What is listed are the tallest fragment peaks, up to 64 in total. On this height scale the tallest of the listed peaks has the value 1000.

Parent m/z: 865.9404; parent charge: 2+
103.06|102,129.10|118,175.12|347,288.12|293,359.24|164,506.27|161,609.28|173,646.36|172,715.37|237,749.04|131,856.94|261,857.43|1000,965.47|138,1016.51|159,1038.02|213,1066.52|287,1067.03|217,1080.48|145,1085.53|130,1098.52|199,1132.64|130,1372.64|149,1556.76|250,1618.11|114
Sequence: RIWMQPGSESAEAIR
ID confidence: probable, 90%
PTMs: none
Elemental formula: C74H119N23O23S
Calculated mass: 1729.8570 Da
Mass error: +5.3 ppm
Bonds covered: 4 of 14
Protein match: CoA binding domain protein (DEACI_1961, A0A8S0Y2W5)
Stretches of unproven order: R1-Q5, P6-E9, S10-E12, A13-I14
Fragment annotation:
175.12,y1
359.24,y3
646.36,y6
1016.51,y10
715.37,b5
1085.53,b9
1372.64,b12
1556.76,b14
856.94,p-H2O++
857.43,p-NH3++
288.12,ESA internal

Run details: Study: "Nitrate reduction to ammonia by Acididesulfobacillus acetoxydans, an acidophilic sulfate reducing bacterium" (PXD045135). The biological material was derived from Acididesulfobacillus acetoxydans. Recorded for this sample: strain: DSM 29876; material: cells; medium: anoxic basal medium with glycerol and yeast extract; time: mid-exponential phase; treatment: nitrate as electron acceptor (20 mM nitrate). Enzyme: trypsin. Spectra were acquired by HCD fragmentation; the instrument was Orbitrap Exploris 480.